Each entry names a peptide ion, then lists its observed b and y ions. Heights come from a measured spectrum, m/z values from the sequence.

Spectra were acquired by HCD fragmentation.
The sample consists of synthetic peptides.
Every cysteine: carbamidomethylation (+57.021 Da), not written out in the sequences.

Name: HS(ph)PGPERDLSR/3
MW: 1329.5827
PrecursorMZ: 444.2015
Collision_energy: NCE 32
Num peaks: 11
175.119 8 y1
262.151 2 y2
305.065 18 b2
323.685 5 y5^2
375.235 10 y3
436.733 4 y7^2
459.139 3 b4
465.244 7 y8^2
490.262 5 y4
513.770 100 y9^2
597.269 2 y10^2

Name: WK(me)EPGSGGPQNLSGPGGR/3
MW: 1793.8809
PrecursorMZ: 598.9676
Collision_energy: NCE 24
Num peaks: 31
193.611 3 y4^2
322.180 2 y7^2
329.197 4 b2
379.201 2 y8^2
386.215 12 y4
407.198 4 b8^2
443.236 36 y5
455.725 5 b9^2
458.240 7 b3
491.757 21 y10^2
519.754 18 b10^2
520.268 11 y11^2
530.268 100 y6
548.778 2 y12^2
576.775 39 b11^2
633.317 65 b12^2
643.352 20 y7
669.331 10 y15^2
676.833 17 b13^2
699.346 3 b6
705.344 3 b14^2
733.853 2 y16^2
756.367 5 b7
757.395 27 y8
804.908 2 y17^2
813.389 20 b8
885.454 3 y9
982.506 2 y10
1038.500 5 b10
1039.528 2 y11
1152.543 3 b11

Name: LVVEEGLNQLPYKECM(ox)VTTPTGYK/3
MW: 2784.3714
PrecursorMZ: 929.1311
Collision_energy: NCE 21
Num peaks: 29
213.160 43 b2
312.228 14 b3
441.271 11 b4
565.298 11 y5
570.313 11 b5
587.268 3 y10^2
627.335 6 b6
666.346 6 y6
715.836 9 y12^2
740.419 9 b7
767.393 11 y7
797.368 3 y13^2
806.933 3 b14^2
845.894 100 y14^2
854.462 3 b8
866.462 6 y8
902.436 29 y15^2
966.466 11 y16^2
982.520 11 b9
1010.000 3 b17^2
1013.497 3 y9
1023.487 31 y17^2
1060.524 3 b18^2
1080.029 11 y18^2
1095.604 26 b10
1108.540 46 y19^2
1173.061 31 y20^2
1237.583 40 y21^2
1287.117 51 y22^2

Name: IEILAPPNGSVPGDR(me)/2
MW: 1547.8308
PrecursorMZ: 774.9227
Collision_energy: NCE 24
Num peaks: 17
189.135 2 y1
243.134 7 b2
356.218 13 b3
458.236 7 y4
469.302 8 b4
505.257 90 y10^2
540.339 24 b5
540.775 7 y11^2
597.317 1 y12^2
637.392 1 b6
653.859 4 y13^2
701.358 1 y7
912.453 5 y9
1009.506 100 y10
1080.543 15 y11
1091.609 2 b11
1193.627 4 y12

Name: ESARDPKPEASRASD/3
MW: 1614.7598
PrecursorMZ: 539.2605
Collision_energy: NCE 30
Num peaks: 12
416.693 40 y8^2
441.227 1 b8^2
444.220 1 b4
480.741 6 y9^2
529.267 50 y10^2
535.247 2 y5
559.247 100 b5
606.284 9 y6
700.350 1 y13^2
735.327 7 y7
784.395 14 b7
832.380 77 y8

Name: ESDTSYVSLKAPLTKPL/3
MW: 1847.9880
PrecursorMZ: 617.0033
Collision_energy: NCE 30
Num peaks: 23
132.102 2 y1
217.082 11 b2
229.155 100 y2
332.109 2 b3
334.721 18 y6^2
357.250 8 y3
370.239 2 y7^2
434.287 7 y8^2
458.297 4 y4
490.829 2 y9^2
534.345 18 y10^2
571.381 3 y5
583.879 16 y11^2
665.411 18 y12^2
668.434 25 y6
708.927 21 y13^2
739.471 9 y7
759.451 7 y14^2
816.964 5 y15^2
860.480 2 y16^2
867.566 4 y8
980.650 1 y9
1067.682 4 y10

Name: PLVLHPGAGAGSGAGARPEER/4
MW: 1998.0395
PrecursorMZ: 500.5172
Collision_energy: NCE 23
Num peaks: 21
175.119 2 y1
211.144 11 b2
304.162 6 y2
310.213 3 b3
357.719 6 b7^2
393.237 6 b8^2
423.297 2 b4
457.266 3 b10^2
480.571 100 y16^3
526.257 6 y17^3
543.768 10 y11^2
560.355 22 b5
563.952 6 y18^3
565.969 6 b19^3
579.286 3 y12^2
596.975 54 y19^3
607.797 13 y13^2
634.670 30 y20^3
643.316 10 y14^2
671.827 8 y15^2
720.353 19 y16^2

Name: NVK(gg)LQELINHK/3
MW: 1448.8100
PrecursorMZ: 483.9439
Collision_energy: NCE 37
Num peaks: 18
147.113 26 y1
214.119 31 b2
256.153 6 y4^2
284.172 87 y2
285.174 14 b4^2
312.695 5 y5^2
398.215 100 y3
456.257 35 b3
497.788 7 y8^2
511.299 97 y4
569.341 13 b4
618.857 11 y9^2
624.383 59 y5
697.399 3 b5
753.425 55 y6
826.442 4 b6
881.484 27 y7
994.568 29 y8

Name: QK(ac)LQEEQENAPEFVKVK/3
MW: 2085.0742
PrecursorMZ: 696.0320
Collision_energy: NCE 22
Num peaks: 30
147.113 3 y1
246.181 3 y2
299.171 10 b2
374.276 6 y3
399.703 3 b6^2
412.255 9 b3
423.758 29 y7^2
459.276 9 y8^2
463.733 2 b7^2
516.298 8 y9^2
528.254 9 b8^2
580.819 3 y10^2
585.275 3 b9^2
620.413 3 y5
620.794 31 b10^2
644.848 12 y11^2
669.357 3 b5
709.370 17 y12^2
773.891 46 y13^2
798.399 8 b6
837.920 64 y14^2
846.508 55 y7
894.462 100 y15^2
917.545 8 y8
926.458 7 b7
970.492 2 b16^2
1031.588 11 y9
1055.500 4 b8
1160.631 3 y10
1240.580 6 b10